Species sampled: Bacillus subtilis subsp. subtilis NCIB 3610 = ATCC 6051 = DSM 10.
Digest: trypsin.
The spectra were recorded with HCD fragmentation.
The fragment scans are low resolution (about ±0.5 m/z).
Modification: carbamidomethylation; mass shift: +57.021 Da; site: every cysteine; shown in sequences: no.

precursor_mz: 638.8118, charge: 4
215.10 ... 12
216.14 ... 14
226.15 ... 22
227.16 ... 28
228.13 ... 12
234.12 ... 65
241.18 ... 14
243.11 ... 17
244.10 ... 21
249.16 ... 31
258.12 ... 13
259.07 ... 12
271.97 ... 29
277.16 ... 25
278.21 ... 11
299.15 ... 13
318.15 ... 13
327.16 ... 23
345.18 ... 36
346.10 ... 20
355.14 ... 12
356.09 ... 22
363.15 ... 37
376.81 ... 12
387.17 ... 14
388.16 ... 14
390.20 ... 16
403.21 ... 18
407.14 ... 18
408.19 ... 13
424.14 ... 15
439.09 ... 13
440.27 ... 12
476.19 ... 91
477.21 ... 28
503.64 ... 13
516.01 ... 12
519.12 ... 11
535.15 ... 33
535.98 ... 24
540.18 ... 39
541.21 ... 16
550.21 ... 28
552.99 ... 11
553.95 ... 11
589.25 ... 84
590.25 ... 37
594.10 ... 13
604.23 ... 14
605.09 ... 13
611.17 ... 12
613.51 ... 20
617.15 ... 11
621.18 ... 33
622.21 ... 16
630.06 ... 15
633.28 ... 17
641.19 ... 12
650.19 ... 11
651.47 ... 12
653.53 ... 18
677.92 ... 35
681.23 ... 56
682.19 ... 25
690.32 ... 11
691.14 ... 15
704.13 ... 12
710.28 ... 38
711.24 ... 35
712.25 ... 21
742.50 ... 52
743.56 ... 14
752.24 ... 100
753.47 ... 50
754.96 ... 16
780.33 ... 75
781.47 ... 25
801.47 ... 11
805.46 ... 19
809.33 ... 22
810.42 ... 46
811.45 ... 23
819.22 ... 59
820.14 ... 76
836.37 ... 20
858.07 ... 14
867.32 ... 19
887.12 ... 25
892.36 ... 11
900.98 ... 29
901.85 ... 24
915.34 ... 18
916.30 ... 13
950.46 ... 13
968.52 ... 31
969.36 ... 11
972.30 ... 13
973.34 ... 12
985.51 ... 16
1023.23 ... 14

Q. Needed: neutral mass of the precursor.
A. It is 2551.218 Da, since (m/z − 1.00728) × 4 gives that value.

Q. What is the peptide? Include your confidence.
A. {"TREYMVSTKEEEPGYYLLESK": "99%"}

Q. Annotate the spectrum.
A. y2+ 234.12, b2+ 258.12, y3+ 363.15, b3+ 387.17, y4+ 476.19, y4+ isotope 477.21, b4+ 550.21, y5+ 589.25, y5+ isotope 590.25, b10++ 613.51, b11++ 677.92, b5+ 681.23, b5+ isotope 682.19, b12++ 742.50, y6+ 752.24, b6+ 780.33, b6+ isotope 781.47, b14++ 819.22, b7+ 867.32, y15++ 887.12, b15++ 900.98, y7+ 915.34, y7+ isotope 916.30, b8+ 968.52, b8+ isotope 969.36